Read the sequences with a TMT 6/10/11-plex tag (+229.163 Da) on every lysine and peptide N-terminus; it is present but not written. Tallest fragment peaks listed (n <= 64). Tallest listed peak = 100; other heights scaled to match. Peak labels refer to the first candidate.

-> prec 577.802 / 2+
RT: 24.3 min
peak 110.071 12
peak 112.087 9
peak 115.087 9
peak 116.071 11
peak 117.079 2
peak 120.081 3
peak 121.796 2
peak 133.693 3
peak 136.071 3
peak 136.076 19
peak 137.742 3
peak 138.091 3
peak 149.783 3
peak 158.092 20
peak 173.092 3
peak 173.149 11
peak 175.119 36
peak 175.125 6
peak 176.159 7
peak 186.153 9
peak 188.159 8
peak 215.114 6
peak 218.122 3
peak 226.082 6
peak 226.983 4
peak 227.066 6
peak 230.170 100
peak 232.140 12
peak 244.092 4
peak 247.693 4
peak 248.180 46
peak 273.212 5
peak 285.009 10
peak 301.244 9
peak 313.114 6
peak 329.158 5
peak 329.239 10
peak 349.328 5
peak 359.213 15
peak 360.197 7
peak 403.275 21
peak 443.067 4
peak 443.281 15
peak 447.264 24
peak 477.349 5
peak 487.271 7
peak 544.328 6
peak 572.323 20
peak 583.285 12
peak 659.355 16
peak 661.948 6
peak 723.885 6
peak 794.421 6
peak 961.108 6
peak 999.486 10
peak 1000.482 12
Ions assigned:
  175.119 y1 +R
  232.140 y2 +G
  583.285 y5 +SYT
  329.239 b1 +V
  443.281 b2 +N
  572.323 b3 +E
  659.355 b4 +S
  158.092 y1-NH3
  215.114 y2-NH3
  301.244 a1
  544.328 a3
  112.087 Imm-R-NH3
  136.076 Imm-Y
  230.170 tag ion
Peptide call: VNESYTGR
Estimated probability: 98%
Matched intensity: 47%; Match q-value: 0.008; Observed mass: 1153.589 Da; Order taken from the database: Y5-T6

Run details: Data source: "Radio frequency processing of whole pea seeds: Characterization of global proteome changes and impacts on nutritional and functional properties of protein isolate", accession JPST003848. The biological material was derived from Lathyrus oleraceus subsp. oleraceus. Conditions of this sample: material: seed protein isolate. The sample was digested using trypsin. The instrument in this experiment was Q Exactive; ions were fragmented by HCD.